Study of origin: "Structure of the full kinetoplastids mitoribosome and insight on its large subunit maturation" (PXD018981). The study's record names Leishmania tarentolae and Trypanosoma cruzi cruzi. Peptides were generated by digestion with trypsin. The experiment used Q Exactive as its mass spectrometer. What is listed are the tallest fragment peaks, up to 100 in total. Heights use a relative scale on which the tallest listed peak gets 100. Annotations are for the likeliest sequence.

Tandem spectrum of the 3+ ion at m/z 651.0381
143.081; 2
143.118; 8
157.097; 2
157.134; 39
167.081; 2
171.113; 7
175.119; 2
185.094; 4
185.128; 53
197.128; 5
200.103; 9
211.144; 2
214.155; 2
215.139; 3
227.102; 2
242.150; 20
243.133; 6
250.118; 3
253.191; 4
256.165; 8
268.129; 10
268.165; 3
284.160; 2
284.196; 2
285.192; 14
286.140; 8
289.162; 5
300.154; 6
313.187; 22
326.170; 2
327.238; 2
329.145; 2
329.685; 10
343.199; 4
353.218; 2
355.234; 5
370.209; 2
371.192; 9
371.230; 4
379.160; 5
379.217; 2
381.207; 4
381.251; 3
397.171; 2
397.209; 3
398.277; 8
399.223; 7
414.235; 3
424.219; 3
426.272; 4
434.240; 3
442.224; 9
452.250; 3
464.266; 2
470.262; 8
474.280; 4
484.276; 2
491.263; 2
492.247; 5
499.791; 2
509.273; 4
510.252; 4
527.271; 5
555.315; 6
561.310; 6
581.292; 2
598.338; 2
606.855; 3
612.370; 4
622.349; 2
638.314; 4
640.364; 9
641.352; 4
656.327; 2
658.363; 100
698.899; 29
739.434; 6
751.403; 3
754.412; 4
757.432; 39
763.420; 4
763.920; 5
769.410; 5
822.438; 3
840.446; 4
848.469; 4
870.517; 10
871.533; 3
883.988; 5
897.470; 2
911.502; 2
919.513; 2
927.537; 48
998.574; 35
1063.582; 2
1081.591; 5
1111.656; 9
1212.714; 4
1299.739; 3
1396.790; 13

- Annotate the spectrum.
  143.081 is AA internal; 143.118 is GL-CO internal; 157.097 is PS-CO internal; 157.134 is a2; 167.081 is PS-H2O internal; 171.113 is GL internal; 175.119 is y1; 185.094 is PS internal; 185.128 is b2; 197.128 is VP internal; 200.103 is AAG internal; 215.139 is TL internal; 227.102 is EP internal; 242.150 is AGL internal; 243.133 is LE internal; 256.165 is b3; 268.129 is PST-H2O internal; 284.160 is VPS internal; 285.192 is a4; 286.140 is PST internal; 289.162 is y3; 300.154 is GLE internal; 313.187 is b4; 329.685 is y7++; 343.199 is TLAG internal; 355.234 is LAGI internal; 370.209 is PSGK internal; 371.192 is AGLE internal; 379.217 is y8++; 397.209 is GLEP internal; 398.277 is a5; 399.223 is PSTL internal; 426.272 is b5; 470.262 is PSTLA internal; 474.280 is y5; 499.791 is y11++; 555.315 is b6; 561.310 is y6; 598.338 is y13-NH3++; 606.855 is y13++; 658.363 is y7; 698.899 is y15++; 754.412 is y16-H2O++; 757.432 is y8; 763.420 is y16++; 763.920 is y16++ isotope; 822.438 is b9-H2O; 840.446 is b9; 848.469 is y18++; 870.517 is y9; 883.988 is y19++; 919.513 is y20++; 927.537 is y10; 998.574 is y11; 1063.582 is b12-H2O; 1081.591 is b12; 1111.656 is y12; 1212.714 is y13; 1299.739 is y14; 1396.790 is y15

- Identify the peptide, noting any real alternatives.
  IAAGLEPSTLAGIVPSGKGGR (confidence 99%)

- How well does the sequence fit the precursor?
  The deviation from the calculated m/z of 651.0372 is +1.4 ppm.